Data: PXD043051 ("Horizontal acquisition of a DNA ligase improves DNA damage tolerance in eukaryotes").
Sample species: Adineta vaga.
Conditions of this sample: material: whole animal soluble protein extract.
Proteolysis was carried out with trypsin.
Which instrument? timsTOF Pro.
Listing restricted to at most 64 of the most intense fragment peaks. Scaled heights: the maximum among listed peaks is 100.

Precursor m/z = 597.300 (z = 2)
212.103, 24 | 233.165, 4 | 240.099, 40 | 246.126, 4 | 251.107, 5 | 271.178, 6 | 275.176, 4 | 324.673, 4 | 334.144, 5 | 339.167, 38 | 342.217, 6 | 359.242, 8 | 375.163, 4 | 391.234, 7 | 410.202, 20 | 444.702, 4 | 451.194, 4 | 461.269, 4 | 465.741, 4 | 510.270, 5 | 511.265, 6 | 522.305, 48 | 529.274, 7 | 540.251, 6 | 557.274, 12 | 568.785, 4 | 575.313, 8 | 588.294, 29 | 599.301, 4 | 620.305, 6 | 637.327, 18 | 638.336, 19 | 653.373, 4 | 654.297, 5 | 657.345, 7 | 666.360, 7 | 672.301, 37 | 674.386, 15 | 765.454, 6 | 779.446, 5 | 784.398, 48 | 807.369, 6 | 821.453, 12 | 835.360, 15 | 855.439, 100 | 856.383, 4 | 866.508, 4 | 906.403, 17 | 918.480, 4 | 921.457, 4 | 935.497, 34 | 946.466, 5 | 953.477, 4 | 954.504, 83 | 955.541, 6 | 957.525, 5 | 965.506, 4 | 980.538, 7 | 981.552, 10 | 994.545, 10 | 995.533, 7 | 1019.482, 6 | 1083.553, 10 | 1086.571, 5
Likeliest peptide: QE(-h2o)VAFDYALR
Confidence: moderate
Annotated peaks: y7 = 855.439, y8 = 954.504, y4 = 522.305, y6 = 784.398, b2 = 240.099, b3 = 339.167, b6 = 672.301, prec-H2O²⁺ = 588.294, a2 = 212.103, b4 = 410.202, y5 = 637.327, b8 = 906.403, b7 = 835.360, b5 = 557.274, y3 = 359.242, y5-NH3 = 620.305, b9 = 1019.482, y2-NH3 = 271.178, b5-NH3 = 540.251, y3-NH3 = 342.217, a7 = 807.369, b6-H2O = 654.297